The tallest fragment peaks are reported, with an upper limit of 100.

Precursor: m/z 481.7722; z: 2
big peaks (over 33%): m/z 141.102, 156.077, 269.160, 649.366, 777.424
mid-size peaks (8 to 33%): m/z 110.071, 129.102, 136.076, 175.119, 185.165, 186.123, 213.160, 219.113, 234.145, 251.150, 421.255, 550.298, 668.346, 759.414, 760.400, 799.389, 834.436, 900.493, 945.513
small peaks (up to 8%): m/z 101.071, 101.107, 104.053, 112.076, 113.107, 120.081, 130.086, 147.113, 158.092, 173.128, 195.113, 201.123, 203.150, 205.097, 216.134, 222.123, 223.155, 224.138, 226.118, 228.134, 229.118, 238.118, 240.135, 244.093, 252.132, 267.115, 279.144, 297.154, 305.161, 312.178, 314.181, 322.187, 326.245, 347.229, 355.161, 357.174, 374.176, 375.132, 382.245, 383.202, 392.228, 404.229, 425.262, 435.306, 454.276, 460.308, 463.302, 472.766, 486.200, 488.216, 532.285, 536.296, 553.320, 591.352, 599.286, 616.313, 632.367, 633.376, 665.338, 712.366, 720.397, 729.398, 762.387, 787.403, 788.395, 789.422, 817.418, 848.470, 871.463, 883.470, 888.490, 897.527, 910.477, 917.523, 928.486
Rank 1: KNEMLLSK (prob. 90%)
Chemical formula: C41H75N11O13S
Mass error: +3.3 ppm
Share of listed intensity explained: 10%
Bonds covered: 7 of 7
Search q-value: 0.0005
Neutral mass: 961.530 Da
Labelled peaks: a1 at 101.107 | imm. M at 104.053 | y1-18 at 129.102 | y1-17 at 130.086 | y1 at 147.113 | y2-18 at 216.134 | b2-17 at 226.118 | y2 at 234.145 | y3 at 347.229 | b3-17 at 355.161 | y4 at 460.308 | parent-18(2+) at 472.766 | b4-17 at 486.200 | y5 at 591.352 | b5-17 at 599.286 | b5 at 616.313 | b6-17 at 712.366 | y6 at 720.397 | b6 at 729.398 | y7-17 at 817.418 | y7 at 834.436

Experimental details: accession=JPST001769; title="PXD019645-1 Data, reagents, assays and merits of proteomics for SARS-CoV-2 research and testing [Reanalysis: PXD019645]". Digestion of the proteins employed trypsin. Note that the instrument was Orbitrap Fusion Lumos.